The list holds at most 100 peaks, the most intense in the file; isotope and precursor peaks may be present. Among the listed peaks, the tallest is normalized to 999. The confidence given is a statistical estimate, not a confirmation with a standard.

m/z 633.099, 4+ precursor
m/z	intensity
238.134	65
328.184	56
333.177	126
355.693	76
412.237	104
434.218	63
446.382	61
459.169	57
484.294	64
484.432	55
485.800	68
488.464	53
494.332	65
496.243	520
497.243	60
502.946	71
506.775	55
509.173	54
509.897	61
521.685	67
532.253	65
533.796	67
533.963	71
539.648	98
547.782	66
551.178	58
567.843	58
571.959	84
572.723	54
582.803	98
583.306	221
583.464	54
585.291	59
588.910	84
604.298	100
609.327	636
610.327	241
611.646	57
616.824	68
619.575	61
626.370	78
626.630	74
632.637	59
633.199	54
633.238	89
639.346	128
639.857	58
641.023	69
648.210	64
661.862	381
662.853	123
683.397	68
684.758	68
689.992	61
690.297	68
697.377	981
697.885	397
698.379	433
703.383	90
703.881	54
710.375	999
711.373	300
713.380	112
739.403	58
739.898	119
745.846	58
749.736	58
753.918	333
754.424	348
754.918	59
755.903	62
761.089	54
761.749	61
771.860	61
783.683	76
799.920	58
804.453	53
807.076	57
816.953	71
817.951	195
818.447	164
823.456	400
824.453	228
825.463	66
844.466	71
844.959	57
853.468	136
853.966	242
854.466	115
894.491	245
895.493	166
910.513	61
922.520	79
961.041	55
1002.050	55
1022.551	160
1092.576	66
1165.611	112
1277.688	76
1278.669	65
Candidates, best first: {"TKPVTGNLRPEEALQALTIYEGK at M+1": 0.90}
Modified residues: none
Chemical formula: C112H186N30O36
Calculated mass: 2527.3646 Da
Share of listed intensity explained: 59%
Measured neutral mass: 2528.367 Da (M+1 peak)
Order not fixed by the main ion series: T1-R9, P10-E12, E21-K23
Ion assignments: 710.38 -> y6, 697.38 -> b13 2+, 609.33 -> y5, 496.24 -> y4, 823.46 -> y7, 697.89 -> b13 2+ isotope, 661.86 -> b12 2+, 754.42 -> b14 2+ isotope, 753.92 -> b14 2+, 711.37 -> y6 isotope, 894.49 -> y8, 853.97 -> b16 2+ isotope, 610.33 -> y5 isotope, 824.45 -> y7 isotope, 817.95 -> b15 2+, 895.49 -> y8 isotope, 818.45 -> b15 2+ isotope, 1022.55 -> y9, 853.47 -> b16 2+, 333.18 -> y3, 854.47 -> b16 2+ 2nd isotope, 412.24 -> y7 2+, 355.69 -> y6 2+, 502.95 -> b14 3+, 844.47 -> b16-H2O 2+, 825.46 -> y7 2nd isotope, 1092.58 -> y20-H2O 2+, 484.29 -> b9 2+, 497.24 -> y4 isotope

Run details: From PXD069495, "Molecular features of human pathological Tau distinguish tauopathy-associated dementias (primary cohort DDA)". The sample was prepared from Homo sapiens. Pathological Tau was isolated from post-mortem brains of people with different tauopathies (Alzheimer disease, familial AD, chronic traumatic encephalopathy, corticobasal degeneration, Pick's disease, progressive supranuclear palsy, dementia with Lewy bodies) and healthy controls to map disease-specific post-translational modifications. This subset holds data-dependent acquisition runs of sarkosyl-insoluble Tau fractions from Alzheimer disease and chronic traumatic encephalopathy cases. Recorded for this sample: material: cerebral cortex; clinical group: Alzheimer disease; extract: sarkosyl-insoluble fraction. Cleaved with trypsin. For these measurements the instrument was timsTOF Pro.